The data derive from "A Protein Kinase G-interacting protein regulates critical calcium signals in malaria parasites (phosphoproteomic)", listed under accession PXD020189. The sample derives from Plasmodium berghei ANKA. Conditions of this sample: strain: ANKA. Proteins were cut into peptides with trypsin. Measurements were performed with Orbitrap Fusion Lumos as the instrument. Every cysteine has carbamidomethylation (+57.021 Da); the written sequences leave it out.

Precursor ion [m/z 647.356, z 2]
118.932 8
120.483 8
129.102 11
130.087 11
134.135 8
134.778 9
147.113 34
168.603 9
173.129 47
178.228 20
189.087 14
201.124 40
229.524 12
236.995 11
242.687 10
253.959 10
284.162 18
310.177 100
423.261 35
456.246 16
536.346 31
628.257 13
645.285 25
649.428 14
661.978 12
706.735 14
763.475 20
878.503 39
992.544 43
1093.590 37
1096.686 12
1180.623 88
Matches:
1) ISTNDNILIYK (0.99)
Share of listed intensity explained: 82% | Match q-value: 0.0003 | From protein: ATP-dependent 6-phosphofructokinase, putative (PBANKA_0919900, A0A509AK36) | Organism: Plasmodium berghei | Neutral mass: 1292.697 Da
Fragment ions:
118.932 8 unassigned
120.483 8 unassigned
129.102 11 y1-H2O+
130.087 11 y1-NH3+
134.135 8 unassigned
134.778 9 unassigned
147.113 34 y1+
168.603 9 unassigned
173.129 47 a2+
178.228 20 unassigned
189.087 14 internal-ST
201.124 40 b2+
229.524 12 unassigned
236.995 11 unassigned
242.687 10 unassigned
253.959 10 unassigned
284.162 18 b3-H2O+
310.177 100 y2+
423.261 35 y3+
456.246 16 internal-DNIL
536.346 31 y4+
628.257 13 b6-NH3+
645.285 25 b6+
649.428 14 y5+
661.978 12 unassigned
706.735 14 unassigned
763.475 20 y6+
878.503 39 y7+
992.544 43 y8+
1093.590 37 y9+
1096.686 12 unassigned
1180.623 88 y10+